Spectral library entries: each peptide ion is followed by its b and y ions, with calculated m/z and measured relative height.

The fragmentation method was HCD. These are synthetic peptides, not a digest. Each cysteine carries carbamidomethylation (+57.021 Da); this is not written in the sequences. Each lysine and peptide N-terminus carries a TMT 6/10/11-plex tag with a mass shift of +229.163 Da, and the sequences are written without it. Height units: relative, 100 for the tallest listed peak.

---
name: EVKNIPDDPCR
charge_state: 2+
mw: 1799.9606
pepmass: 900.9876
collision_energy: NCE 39
ions:
  - [175.119, 29, "y(1)"]
  - [335.150, 3, "y(2)"]
  - [359.213, 15, "b(1)"]
  - [432.202, 100, "y(3)"]
  - [458.281, 7, "b(2)"]
  - [521.837, 1, "b(5)^2+"]
  - [547.229, 5, "y(4)"]
  - [685.390, 2, "b(8)^2+"]
  - [759.309, 2, "y(6)"]
  - [815.539, 6, "b(3)"]
  - [929.582, 18, "b(4)"]
  - [1042.666, 2, "b(5)"]
  - [1254.746, 2, "b(7)"]
  - [1369.773, 3, "b(8)"]

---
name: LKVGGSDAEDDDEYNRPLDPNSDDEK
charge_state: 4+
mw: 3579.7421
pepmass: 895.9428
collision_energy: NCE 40
ions:
  - [343.254, 14, "b(1)"]
  - [350.760, 14, "b(2)^2+"]
  - [376.276, 28, "y(1)"]
  - [400.294, 9, "b(3)^2+"]
  - [428.805, 7, "b(4)^2+"]
  - [457.315, 7, "b(5)^2+"]
  - [500.831, 4, "b(6)^2+"]
  - [505.318, 39, "y(2)"]
  - [517.254, 2, "y(7)^2+"]
  - [558.345, 74, "b(7)^2+"]
  - [593.863, 11, "b(8)^2+"]
  - [620.345, 23, "y(3)"]
  - [658.385, 14, "b(9)^2+"]
  - [700.512, 9, "b(2)"]
  - [715.898, 22, "b(10)^2+"]
  - [735.372, 5, "y(4)"]
  - [741.703, 6, "b(16)^3+"]
  - [773.412, 18, "b(11)^2+"]
  - [799.581, 4, "b(3)"]
  - [811.748, 3, "b(18)^3+"]
  - [814.908, 2, "y(12)^2+"]
  - [822.404, 13, "y(5)"]
  - [830.925, 36, "b(12)^2+"]
  - [850.090, 38, "b(19)^3+"]
  - [882.441, 2, "b(20)^3+"]
  - [896.439, 30, "y(13)^2+"]
  - [936.447, 5, "y(6)"]
  - [960.960, 7, "y(14)^2+"]
  - [976.978, 2, "b(14)^2+"]
  - [1018.474, 6, "y(15)^2+"]
  - [1033.500, 100, "y(7)"]
  - [1034.000, 7, "b(15)^2+"]
  - [1075.987, 4, "y(16)^2+"]
  - [1115.682, 9, "b(7)"]
  - [1133.501, 3, "y(17)^2+"]
  - [1148.527, 4, "y(8)"]
  - [1160.577, 4, "b(17)^2+"]
  - [1274.632, 14, "b(19)^2+"]
  - [1358.664, 9, "y(10)"]
  - [1430.789, 3, "b(10)"]

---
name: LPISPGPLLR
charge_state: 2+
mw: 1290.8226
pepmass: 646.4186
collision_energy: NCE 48
ions:
  - [175.119, 74, "y(1)"]
  - [288.203, 8, "y(2)"]
  - [326.711, 1, "y(6)^2+"]
  - [343.254, 100, "b(1)"]
  - [401.287, 2, "y(3)"]
  - [440.307, 13, "b(2)"]
  - [498.340, 10, "y(4)"]
  - [553.391, 18, "b(3)"]
  - [555.361, 8, "y(5)"]
  - [640.423, 23, "b(4)"]
  - [652.414, 31, "y(6)"]
  - [739.446, 17, "y(7)"]
  - [794.497, 23, "b(6)"]
  - [852.530, 6, "y(8)"]
  - [949.583, 56, "y(9)"]

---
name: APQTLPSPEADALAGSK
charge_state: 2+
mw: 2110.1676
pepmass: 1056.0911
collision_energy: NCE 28
ions:
  - [301.207, 49, "b(1)"]
  - [376.276, 13, "y(1)"]
  - [398.260, 3, "b(2)"]
  - [463.308, 4, "y(2)"]
  - [520.329, 21, "y(3)"]
  - [526.319, 10, "b(3)"]
  - [591.366, 14, "y(4)"]
  - [627.366, 19, "b(4)"]
  - [686.370, 4, "y(12)^2+"]
  - [704.450, 5, "y(5)"]
  - [740.450, 100, "b(5)"]
  - [775.488, 38, "y(6)"]
  - [890.514, 4, "y(7)"]
  - [905.991, 69, "y(16)^2+"]
  - [924.535, 11, "b(7)"]
  - [961.552, 10, "y(8)"]
  - [1150.631, 5, "b(9)"]
  - [1187.647, 16, "y(10)"]
  - [1274.679, 5, "y(11)"]
  - [1336.695, 16, "b(11)"]
  - [1371.732, 86, "y(12)"]
  - [1484.816, 6, "y(13)"]
  - [1520.816, 5, "b(13)"]
  - [1585.864, 4, "y(14)"]
  - [1591.853, 4, "b(14)"]
  - [1810.975, 9, "y(16)"]

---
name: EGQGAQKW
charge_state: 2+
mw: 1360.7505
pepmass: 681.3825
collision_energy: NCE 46
ions:
  - [205.097, 8, "y(1)"]
  - [359.213, 93, "b(1)"]
  - [416.234, 62, "b(2)"]
  - [544.293, 84, "b(3)"]
  - [562.355, 51, "y(2)"]
  - [601.314, 100, "b(4)"]
  - [672.351, 79, "b(5)"]
  - [690.414, 25, "y(3)"]
  - [761.451, 17, "y(4)"]
  - [800.410, 57, "b(6)"]
  - [818.472, 32, "y(5)"]
  - [1003.552, 19, "y(7)"]

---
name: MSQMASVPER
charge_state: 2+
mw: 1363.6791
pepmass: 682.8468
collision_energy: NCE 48
ions:
  - [175.119, 100, "y(1)"]
  - [304.162, 2, "y(2)"]
  - [361.211, 34, "b(1)"]
  - [401.214, 34, "y(3)"]
  - [448.243, 27, "b(2)"]
  - [500.283, 5, "y(4)"]
  - [576.301, 68, "b(3)"]
  - [587.315, 7, "y(5)"]
  - [658.352, 8, "y(6)"]
  - [707.342, 36, "b(4)"]
  - [778.379, 25, "b(5)"]
  - [789.392, 5, "y(7)"]
  - [865.411, 11, "b(6)"]
  - [917.451, 2, "y(8)"]
  - [1004.483, 3, "y(9)"]

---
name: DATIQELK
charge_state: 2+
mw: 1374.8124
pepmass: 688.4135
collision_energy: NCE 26
ions:
  - [345.197, 98, "b(1)"]
  - [376.276, 100, "y(1)"]
  - [416.234, 55, "b(2)"]
  - [489.360, 89, "y(2)"]
  - [517.282, 75, "b(3)"]
  - [618.402, 50, "y(3)"]
  - [630.366, 85, "b(4)"]
  - [746.461, 99, "y(4)"]
  - [758.425, 52, "b(5)"]
  - [859.545, 52, "y(5)"]
  - [887.467, 89, "b(6)"]
  - [960.593, 48, "y(6)"]
  - [1000.551, 52, "b(7)"]
  - [1031.630, 70, "y(7)"]

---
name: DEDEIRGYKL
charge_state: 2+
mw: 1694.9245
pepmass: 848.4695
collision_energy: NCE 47
ions:
  - [345.197, 54, "b(1)"]
  - [433.276, 4, "y(5)^2+"]
  - [474.240, 21, "b(2)"]
  - [489.360, 19, "y(2)"]
  - [489.819, 6, "y(6)^2+"]
  - [554.340, 5, "y(7)^2+"]
  - [589.267, 100, "b(3)"]
  - [611.853, 2, "y(8)^2+"]
  - [652.423, 6, "y(3)"]
  - [676.375, 4, "y(9)^2+"]
  - [709.445, 24, "y(4)"]
  - [718.309, 56, "b(4)"]
  - [831.393, 15, "b(5)"]
  - [865.546, 8, "y(5)"]
  - [978.630, 5, "y(6)"]
  - [987.494, 4, "b(6)"]
  - [1107.672, 5, "y(7)"]
  - [1207.579, 2, "b(8)"]

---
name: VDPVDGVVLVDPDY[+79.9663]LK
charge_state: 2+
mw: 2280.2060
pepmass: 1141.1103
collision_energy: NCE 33
ions:
  - [329.239, 13, "b(1)"]
  - [376.276, 25, "y(1)"]
  - [444.266, 100, "b(2)"]
  - [489.360, 6, "y(2)"]
  - [541.318, 2, "b(3)"]
  - [640.387, 8, "b(4)"]
  - [732.389, 19, "y(3)"]
  - [755.414, 57, "b(5)"]
  - [812.435, 6, "b(6)"]
  - [847.416, 2, "y(4)"]
  - [911.504, 16, "b(7)"]
  - [944.469, 97, "y(5)"]
  - [1010.572, 17, "b(8)"]
  - [1059.496, 19, "y(6)"]
  - [1123.656, 12, "b(9)"]
  - [1158.565, 8, "y(7)"]
  - [1222.724, 13, "b(10)"]
  - [1271.649, 10, "y(8)"]
  - [1337.751, 36, "b(11)"]
  - [1370.717, 6, "y(9)"]
  - [1526.807, 15, "y(11)"]
  - [1549.831, 3, "b(13)"]
  - [1641.834, 2, "y(12)"]
  - [1837.955, 8, "y(14)"]